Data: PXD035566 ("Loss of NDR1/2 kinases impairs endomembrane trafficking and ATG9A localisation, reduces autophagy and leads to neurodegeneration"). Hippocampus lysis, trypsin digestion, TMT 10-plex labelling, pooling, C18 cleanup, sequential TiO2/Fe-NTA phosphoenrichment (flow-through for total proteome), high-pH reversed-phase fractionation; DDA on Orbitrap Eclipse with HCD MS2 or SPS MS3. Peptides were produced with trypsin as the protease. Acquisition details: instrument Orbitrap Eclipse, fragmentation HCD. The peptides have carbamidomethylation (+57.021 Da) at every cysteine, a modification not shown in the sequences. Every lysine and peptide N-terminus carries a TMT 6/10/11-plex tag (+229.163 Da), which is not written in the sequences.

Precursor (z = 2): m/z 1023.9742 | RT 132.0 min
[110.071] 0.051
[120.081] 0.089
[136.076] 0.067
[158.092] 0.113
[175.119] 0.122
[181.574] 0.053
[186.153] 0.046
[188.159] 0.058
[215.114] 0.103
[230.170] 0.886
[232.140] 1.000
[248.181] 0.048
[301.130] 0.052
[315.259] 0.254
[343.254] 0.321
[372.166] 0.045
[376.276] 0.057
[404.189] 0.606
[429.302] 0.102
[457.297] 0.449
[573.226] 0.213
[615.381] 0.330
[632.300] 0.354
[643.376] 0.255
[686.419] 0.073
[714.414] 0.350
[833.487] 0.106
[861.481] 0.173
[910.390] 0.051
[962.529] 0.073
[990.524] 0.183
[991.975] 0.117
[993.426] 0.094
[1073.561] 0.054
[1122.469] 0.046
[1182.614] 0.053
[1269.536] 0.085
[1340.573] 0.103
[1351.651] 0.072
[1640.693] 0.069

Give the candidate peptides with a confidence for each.
LNWAFEM[Oxidation]YDLDGDGR (prob. 0.99)

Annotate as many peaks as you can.
y1 = 175.12 | y2 = 232.14 | y4 = 404.19 | y6 = 632.30 | y8 = 910.39 | b1 = 343.25 | b2 = 457.30 | b3 = 643.38 | b4 = 714.41 | b5 = 861.48 | b6 = 990.52 | y1-NH3 = 158.09 | y2-NH3 = 215.11 | y9-CH4SO = 993.43 | y10-CH4SO = 1122.47 | y11-CH4SO = 1269.54 | y12-CH4SO = 1340.57 | y14-CH4SO = 1640.69 | b7-CH4SO = 1073.56 | b9-CH4SO = 1351.65 | a1 = 315.26 | a2 = 429.30 | a3 = 615.38 | a4 = 686.42 | a5 = 833.49 | a6 = 962.53 | precursor-CH4SO²⁺ = 991.98 | NW internal = 301.13 | NWA internal = 372.17 | imm(F) = 120.08 | imm(Y) = 136.08 | tag ion = 230.17